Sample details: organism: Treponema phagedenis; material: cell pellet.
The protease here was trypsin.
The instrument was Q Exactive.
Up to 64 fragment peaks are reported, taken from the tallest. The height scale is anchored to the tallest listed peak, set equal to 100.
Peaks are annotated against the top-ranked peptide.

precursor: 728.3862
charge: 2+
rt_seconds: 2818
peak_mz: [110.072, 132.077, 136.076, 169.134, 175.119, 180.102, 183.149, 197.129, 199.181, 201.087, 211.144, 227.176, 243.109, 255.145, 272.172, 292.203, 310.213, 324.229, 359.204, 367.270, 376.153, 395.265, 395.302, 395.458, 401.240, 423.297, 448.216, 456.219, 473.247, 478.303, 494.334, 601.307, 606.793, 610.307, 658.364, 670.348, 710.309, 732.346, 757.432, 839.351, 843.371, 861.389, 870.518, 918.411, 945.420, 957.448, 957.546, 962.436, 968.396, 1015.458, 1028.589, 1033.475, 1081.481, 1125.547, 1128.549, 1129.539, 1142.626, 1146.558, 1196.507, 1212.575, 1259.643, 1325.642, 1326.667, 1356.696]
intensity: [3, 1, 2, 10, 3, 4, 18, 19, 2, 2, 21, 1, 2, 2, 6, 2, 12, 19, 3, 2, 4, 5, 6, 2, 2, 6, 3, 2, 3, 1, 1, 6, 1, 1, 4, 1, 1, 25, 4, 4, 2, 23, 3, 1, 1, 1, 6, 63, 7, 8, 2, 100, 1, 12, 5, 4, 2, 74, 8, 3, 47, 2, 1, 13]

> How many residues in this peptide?
13 residues.

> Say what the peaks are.
175.119 is y1 +R, 272.172 is y2 +P, 359.204 is y3 +S, 473.247 is y4 +N, 601.307 is y5 +Q, 732.346 is y6 +M, 861.389 is y7 +E, 962.436 is y8 +T, 1033.475 is y9 +A, 1146.558 is y10 +L, 1259.643 is y11 +L, 1356.696 is y12 +P, 197.129 is b2 +VP, 310.213 is b3 +L, 423.297 is b4 +L, 494.334 is b5 +A, 255.145 is y2-NH3, 456.219 is y4-NH3, 843.371 is y7-H2O, 1015.458 is y9-H2O, 1128.549 is y10-H2O, 1129.539 is y10-NH3, 292.203 is b3-H2O, 169.134 is a2, 395.302 is a4, 183.149 is internal-PL-CO, 199.181 is internal-LL-CO, 211.144 is internal-PL, 227.176 is internal-LL, 243.109 is internal-QN, 324.229 is internal-PLL, 395.265 is internal-PLLA

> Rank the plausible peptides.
{"VPLLATEMQNSPR": 0.99}
Probable second peptide in the scan: AELNASLVAQNVAR [z=2] - 201.087 is b2, 658.364 is y6, 757.432 is y7, 870.518 is y8, 957.546 is y9, 1028.589 is y10, 1142.626 is y11